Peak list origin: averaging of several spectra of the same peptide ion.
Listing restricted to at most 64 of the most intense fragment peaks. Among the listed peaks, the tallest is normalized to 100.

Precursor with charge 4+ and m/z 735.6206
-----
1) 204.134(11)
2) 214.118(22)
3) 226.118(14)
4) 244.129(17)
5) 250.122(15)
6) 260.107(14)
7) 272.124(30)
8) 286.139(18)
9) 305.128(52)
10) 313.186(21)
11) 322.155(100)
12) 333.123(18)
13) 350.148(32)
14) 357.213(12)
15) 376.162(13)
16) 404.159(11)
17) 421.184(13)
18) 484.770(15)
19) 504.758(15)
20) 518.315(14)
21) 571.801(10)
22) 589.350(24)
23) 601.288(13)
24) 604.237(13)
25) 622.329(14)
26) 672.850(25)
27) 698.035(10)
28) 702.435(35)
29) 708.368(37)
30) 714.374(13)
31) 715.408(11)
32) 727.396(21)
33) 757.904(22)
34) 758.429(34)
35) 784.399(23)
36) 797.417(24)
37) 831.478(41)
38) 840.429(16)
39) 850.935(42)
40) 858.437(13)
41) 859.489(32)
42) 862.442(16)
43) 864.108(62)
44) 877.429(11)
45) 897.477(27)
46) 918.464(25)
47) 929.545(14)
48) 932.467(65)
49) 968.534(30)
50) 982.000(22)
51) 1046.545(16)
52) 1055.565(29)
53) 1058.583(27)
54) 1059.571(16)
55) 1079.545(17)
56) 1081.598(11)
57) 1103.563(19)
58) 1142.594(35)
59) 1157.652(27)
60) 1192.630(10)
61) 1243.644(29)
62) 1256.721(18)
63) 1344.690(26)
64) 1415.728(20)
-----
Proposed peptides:
#1 WYAEAIDKVYGEVATTSSHELAMIVR (prob. 0.99)
Formula: C132H203N33O41S
Theoretical neutral mass: 2938.4535 Da
Share of listed intensity explained: 60%
Stretches of unproven order: A5-I6, D7-K8, G11-E12, M23-R26
Identified fragments:
-----
1) 204.134(11) "none"
2) 214.118(22) "none"
3) 226.118(14) "none"
4) 244.129(17) "int. DK"
5) 250.122(15) "none"
6) 260.107(14) "none"
7) 272.124(30) "int. AEA"
8) 286.139(18) "int. GEV"
9) 305.128(52) "none"
10) 313.186(21) "none"
11) 322.155(100) "a2"
12) 333.123(18) "none"
13) 350.148(32) "b2"
14) 357.213(12) "int. IDK"
15) 376.162(13) "none"
16) 404.159(11) "none"
17) 421.184(13) "b3"
18) 484.770(15) "y8 2+"
19) 504.758(15) "none"
20) 518.315(14) "y4"
21) 571.801(10) "y10 2+"
22) 589.350(24) "y5"
23) 601.288(13) "none"
24) 604.237(13) "none"
25) 622.329(14) "y11 2+"
26) 672.850(25) "y12 2+"
27) 698.035(10) "none"
28) 702.435(35) "y6"
29) 708.368(37) "y13 2+"
30) 714.374(13) "none"
31) 715.408(11) "none"
32) 727.396(21) "none"
33) 757.904(22) "y14 2+"
34) 758.429(34) "none"
35) 784.399(23) "none"
36) 797.417(24) "y22 3+"
37) 831.478(41) "y7"
38) 840.429(16) "y23 3+"
39) 850.935(42) "y16 2+"
40) 858.437(13) "none"
41) 859.489(32) "none"
42) 862.442(16) "none"
43) 864.108(62) "y24 3+"
44) 877.429(11) "none"
45) 897.477(27) "none"
46) 918.464(25) "y25 3+"
47) 929.545(14) "none"
48) 932.467(65) "y17 2+"
49) 968.534(30) "y8"
50) 982.000(22) "y18 2+"
51) 1046.545(16) "none"
52) 1055.565(29) "y9"
53) 1058.583(27) "none"
54) 1059.571(16) "none"
55) 1079.545(17) "none"
56) 1081.598(11) "none"
57) 1103.563(19) "y20 2+"
58) 1142.594(35) "y10"
59) 1157.652(27) "none"
60) 1192.630(10) "none"
61) 1243.644(29) "y11"
62) 1256.721(18) "none"
63) 1344.690(26) "y12"
64) 1415.728(20) "y13"
-----

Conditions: Sample: Escherichia coli. MS/MS fragmentation: HCD.